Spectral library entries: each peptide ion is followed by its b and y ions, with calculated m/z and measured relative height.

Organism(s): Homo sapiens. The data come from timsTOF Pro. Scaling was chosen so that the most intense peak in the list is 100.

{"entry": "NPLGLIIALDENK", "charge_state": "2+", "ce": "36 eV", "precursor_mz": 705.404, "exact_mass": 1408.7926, "mz_array": [325.187,390.198,608.377,618.309,689.346,721.461,792.498,802.430,915.515,1028.599,1085.620], "intensity_array": [100,38,70,41,48,28,36,42,74,57,75], "assignment": ["b3","y3","b6","y5","y6","b7","b8","y7","y8","y9","y10"]}

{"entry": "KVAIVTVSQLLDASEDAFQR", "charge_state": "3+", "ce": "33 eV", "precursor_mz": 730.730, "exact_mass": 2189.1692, "mz_array": [412.292,450.246,511.360,521.283,612.408,636.310,669.903,711.476,765.353,798.508,835.454,852.385,923.422,926.567,1038.449,1039.651,1151.533,1267.762], "intensity_array": [70,60,61,57,48,89,55,76,70,54,35,65,27,100,60,66,32,19], "assignment": ["b4","y3","b5","y4","b6","y5","b13 2+","b7","y6","b8","b16 2+","y7","y8","b9","y9","b10","y10","b12"]}

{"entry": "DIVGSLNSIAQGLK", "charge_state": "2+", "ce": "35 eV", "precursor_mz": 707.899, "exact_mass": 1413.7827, "mz_array": [317.218,516.314,585.324,629.398,716.430,830.473,943.557,1030.589,1087.611], "intensity_array": [100,31,57,25,80,32,18,44,83], "assignment": ["y3","y5","b6","y6","y7","y8","y9","y10","y11"]}

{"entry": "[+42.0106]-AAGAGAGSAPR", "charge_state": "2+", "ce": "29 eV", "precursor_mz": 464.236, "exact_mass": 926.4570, "mz_array": [343.209,370.172,487.262,615.321,686.358,743.379,814.417], "intensity_array": [92,37,100,47,54,16,42], "assignment": ["y3","b5","y5","y7","y8","y9","y10"]}

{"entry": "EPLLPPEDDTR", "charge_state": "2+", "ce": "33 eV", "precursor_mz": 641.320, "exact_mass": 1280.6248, "mz_array": [276.167,340.187,391.194,453.271,635.263,732.316,829.369,942.453,1055.537], "intensity_array": [38,47,65,24,50,76,100,53,53], "assignment": ["y2","b3","y3","b4","y5","y6","y7","y8","y9"]}

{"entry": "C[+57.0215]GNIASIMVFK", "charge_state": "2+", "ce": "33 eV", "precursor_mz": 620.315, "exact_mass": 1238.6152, "mz_array": [294.181,332.102,393.250,445.186,524.290,637.374,724.406,795.443,908.527,1022.570,1079.592], "intensity_array": [50,52,25,58,47,61,57,100,33,52,11], "assignment": ["y2","b3","y3","b4","y4","y5","y6","y7","y8","y9","y10"]}